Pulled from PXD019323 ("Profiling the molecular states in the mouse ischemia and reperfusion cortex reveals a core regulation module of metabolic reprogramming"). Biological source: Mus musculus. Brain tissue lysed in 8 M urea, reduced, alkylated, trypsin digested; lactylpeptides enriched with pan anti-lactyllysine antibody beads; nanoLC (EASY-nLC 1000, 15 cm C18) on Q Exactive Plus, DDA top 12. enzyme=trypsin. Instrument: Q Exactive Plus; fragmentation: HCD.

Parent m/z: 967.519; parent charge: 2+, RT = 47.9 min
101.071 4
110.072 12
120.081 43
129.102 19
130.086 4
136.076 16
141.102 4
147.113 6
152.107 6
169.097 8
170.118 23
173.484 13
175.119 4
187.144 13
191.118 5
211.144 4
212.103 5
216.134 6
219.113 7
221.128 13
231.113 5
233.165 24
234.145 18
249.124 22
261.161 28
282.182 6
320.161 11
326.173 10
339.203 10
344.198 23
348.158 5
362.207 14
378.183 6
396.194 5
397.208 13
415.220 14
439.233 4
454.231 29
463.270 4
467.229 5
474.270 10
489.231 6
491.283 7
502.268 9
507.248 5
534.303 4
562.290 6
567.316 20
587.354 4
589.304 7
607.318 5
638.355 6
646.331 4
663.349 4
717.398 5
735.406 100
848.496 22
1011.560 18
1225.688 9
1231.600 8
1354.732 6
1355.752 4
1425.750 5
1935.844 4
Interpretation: IFTFAEK(hib)YLPALGYSK - 90%
Elemental formula: C95H140N18O25
Calculated mass: 1933.0237 Da
Share of listed intensity explained: 79%
Bond coverage: 14 of 15
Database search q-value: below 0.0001
Precursor neutral mass: 1933.023 Da
Order not shown by the fragments: I1-F2
Fragment assignments:
101.071 4 ?
110.072 12 ?
120.081 43 F immonium
129.102 19 y1-H2O
130.086 4 y1-NH3
136.076 16 Y immonium
141.102 4 internal PA-CO
147.113 6 y1
152.107 6 ?
169.097 8 internal PA
170.118 23 ?
173.484 13 ?
175.119 4 ?
187.144 13 ?
191.118 5 internal FA-CO
211.144 4 internal LP
212.103 5 ?
216.134 6 y2-H2O
219.113 7 internal FA
221.128 13 internal FT-CO
231.113 5 internal FT-H2O
233.165 24 a2
234.145 18 y2
249.124 22 internal FT
261.161 28 b2
282.182 6 internal LPA
320.161 11 internal TFA
326.173 10 ?
339.203 10 internal PALG
344.198 23 b3-H2O
348.158 5 internal FAE
362.207 14 b3
378.183 6 internal FTF-H2O
396.194 5 internal FTF
397.208 13 y3
415.220 14 internal AEK(hib)
439.233 4 ?
454.231 29 y4
463.270 4 ?
467.229 5 internal FTFA
474.270 10 ?
489.231 6 ?
491.283 7 ?
502.268 9 internal PALGY
507.248 5 internal EK(hib)Y
534.303 4 ?
562.290 6 internal FAEK(hib)
567.316 20 y5
587.354 4 ?
589.304 7 internal PALGYS
607.318 5 ?
638.355 6 y6
646.331 4 ?
663.349 4 ?
717.398 5 y7-H2O
735.406 100 y7
848.496 22 y8
1011.560 18 y9
1225.688 9 y10
1231.600 8 ?
1354.732 6 y11
1355.752 4 ?
1425.750 5 y12
1935.844 4 ?